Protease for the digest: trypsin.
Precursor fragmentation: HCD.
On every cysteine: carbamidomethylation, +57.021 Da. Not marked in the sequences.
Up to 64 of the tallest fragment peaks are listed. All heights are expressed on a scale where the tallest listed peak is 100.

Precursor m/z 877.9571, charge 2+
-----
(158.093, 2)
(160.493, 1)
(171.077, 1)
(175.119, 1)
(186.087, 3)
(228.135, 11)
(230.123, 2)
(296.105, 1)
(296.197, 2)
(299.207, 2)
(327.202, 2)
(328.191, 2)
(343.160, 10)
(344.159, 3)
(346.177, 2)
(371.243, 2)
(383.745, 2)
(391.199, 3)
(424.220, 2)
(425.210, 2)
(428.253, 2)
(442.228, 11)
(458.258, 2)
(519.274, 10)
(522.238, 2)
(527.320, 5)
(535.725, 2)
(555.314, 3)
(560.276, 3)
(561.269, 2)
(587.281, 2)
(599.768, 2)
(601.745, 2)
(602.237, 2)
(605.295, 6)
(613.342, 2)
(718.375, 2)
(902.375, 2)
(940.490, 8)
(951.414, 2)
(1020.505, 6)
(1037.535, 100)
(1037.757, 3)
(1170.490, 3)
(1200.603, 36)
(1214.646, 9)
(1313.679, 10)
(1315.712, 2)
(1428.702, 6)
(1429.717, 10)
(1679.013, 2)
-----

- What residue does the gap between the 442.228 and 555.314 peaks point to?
  The match is leucine or isoleucine (L/I): gap 113.086, residue mass 113.084.

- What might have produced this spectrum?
  1. GGIVDIYPPTENQPVR (confidence 0.99)

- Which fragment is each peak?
  y1-17 (158.093), y1 (175.119), b3 (228.135), a4 (299.207), b4 (327.202), y3 (371.243), b5-18 (424.220), b5 (442.228), y9(2+) (519.274), a6 (527.320), b6 (555.314), y5 (613.342), b7 (718.375), y8 (940.490), y9-17 (1020.505), y9 (1037.535), y10 (1200.603), y11 (1313.679), y12 (1428.702), y12+i (1429.717)